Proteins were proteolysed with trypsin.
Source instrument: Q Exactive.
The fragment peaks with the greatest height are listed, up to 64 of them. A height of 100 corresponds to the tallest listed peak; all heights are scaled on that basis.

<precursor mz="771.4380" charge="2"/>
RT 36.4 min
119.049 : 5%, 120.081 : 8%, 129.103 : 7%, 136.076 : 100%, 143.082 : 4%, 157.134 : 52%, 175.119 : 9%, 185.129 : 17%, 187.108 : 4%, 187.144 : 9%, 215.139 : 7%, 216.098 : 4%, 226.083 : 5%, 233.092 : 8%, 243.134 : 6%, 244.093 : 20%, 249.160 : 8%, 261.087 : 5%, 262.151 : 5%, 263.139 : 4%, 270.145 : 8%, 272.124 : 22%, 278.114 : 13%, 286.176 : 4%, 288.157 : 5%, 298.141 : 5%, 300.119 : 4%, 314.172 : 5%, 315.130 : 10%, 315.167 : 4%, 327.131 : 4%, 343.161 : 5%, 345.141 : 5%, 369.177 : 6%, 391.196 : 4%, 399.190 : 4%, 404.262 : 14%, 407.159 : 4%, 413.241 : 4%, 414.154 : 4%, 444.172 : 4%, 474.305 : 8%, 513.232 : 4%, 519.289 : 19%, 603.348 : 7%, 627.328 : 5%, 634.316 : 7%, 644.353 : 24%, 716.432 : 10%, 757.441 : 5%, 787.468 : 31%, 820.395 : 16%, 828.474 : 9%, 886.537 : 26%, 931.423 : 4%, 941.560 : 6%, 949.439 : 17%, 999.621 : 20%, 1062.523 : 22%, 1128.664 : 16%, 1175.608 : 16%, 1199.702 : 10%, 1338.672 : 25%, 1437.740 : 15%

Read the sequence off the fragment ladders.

The neutral mass is 1540.861 Da for the 2+ precursor at m/z 771.4380.

y series read C-terminus first; origin at water plus a proton (19.018):
y1 175.119: +156.101 = R
y2 262.151: +87.032 = S
y4 474.305: +212.154 = a mass that would fit L/I + V
y5 603.348: +129.043 = E
y6 716.432: +113.084 = L/I
y7 787.468: +71.036 = A
y8 886.537: +99.069 = V
y9 999.621: +113.084 = L/I
y10 1128.664: +129.043 = E
y11 1199.702: +71.038 = A
From the final y ion to the full peptide (MH+): 342.17 = a mass that would fit R + W

b ladder from the N-terminus, baseline proton = 1.007:
b ion 272.124: +271.117 = a mass that would fit D + R
b ion 343.161: +71.037 = A

Result: <gap 271.117>AAELVALE<gap 212.154>SR, incomplete where a mass is shown. I and L are not distinguished.

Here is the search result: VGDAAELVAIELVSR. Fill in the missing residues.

The gap of 271.117 is VGD, calculated 271.117.
The gap of 212.154 is LV, calculated 212.152.
The peptide's calculated mass is 1540.846 Da.

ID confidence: 0.90
Assigned peaks: 175.119 y1, 262.151 y2, 474.305 y4, 603.348 y5, 716.432 y6, 787.468 y7, 886.537 y8, 999.621 y9, 1128.664 y10, 1199.702 y11, 272.124 b3, 343.161 b4, 129.103 a2, 315.167 a4, 244.093 int GDA, 314.172 int AEL, 315.130 int GDAA, 413.241 int AELV
Looks chimeric with: ALYNETSVVYLLEWDDRTK, charge 3, m/z 772.39; its peaks: 185.129 b2, 404.262 y3, 519.289 y4, 634.316 y5, 820.395 y6, 949.439 y7, 1062.523 y8, 1175.608 y9, 1338.672 y10, 1437.740 y11